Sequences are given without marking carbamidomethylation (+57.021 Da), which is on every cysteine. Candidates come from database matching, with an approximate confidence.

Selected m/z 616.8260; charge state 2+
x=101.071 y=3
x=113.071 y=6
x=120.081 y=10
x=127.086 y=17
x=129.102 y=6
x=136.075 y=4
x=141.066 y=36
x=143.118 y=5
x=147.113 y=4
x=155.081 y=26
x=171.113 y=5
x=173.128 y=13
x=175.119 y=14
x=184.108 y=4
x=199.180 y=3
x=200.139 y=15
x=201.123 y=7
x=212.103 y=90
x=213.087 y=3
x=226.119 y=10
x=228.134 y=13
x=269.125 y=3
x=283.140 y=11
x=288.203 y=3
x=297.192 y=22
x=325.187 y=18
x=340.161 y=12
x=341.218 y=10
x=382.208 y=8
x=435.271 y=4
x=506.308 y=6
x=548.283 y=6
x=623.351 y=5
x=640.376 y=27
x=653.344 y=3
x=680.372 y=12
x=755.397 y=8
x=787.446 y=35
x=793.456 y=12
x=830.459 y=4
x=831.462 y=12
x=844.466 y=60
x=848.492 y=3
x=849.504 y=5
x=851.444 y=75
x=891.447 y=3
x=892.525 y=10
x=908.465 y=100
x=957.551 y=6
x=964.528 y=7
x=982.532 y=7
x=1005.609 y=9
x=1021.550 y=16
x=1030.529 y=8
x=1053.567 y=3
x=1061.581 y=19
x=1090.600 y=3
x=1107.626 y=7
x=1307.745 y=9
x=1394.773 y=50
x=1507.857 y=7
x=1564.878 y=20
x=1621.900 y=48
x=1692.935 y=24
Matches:
* [Delta:H(2)C(2)]-GGALGPTM[Oxidation]AFLR, probability 85%
Bonds covered: 9 of 11
Order taken from the database: G1-G2, P6-T7
Peak assignments: 113.071 a2 | 120.081 immonium F | 141.066 b2 | 175.119 y1 | 184.108 a3 | 212.103 b3 | 288.203 y2 | 297.192 a4 | 325.187 b4 | 382.208 b5 | 435.271 y3 | 506.308 y4 | 653.344 y5 | 787.446 y7-CH4SO | 844.466 y8-CH4SO | 851.444 y7 | 891.447 y8-NH3 | 908.465 y8 | 957.551 y9-CH4SO | 1021.550 y9

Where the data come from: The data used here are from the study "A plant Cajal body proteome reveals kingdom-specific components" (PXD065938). The material is from Nicotiana benthamiana. Experimental condition: material: leaf nuclear fractions and isolated Cajal bodies; extract: fluorescence-activated sorted nuclei and particles, crosslink reversed; method: label-free, Orbitrap Exploris 480, top20 HCD; pooled peak list. Digestion: trypsin. Fragment peaks have been charge-reduced to 1+ wherever their charge could be determined.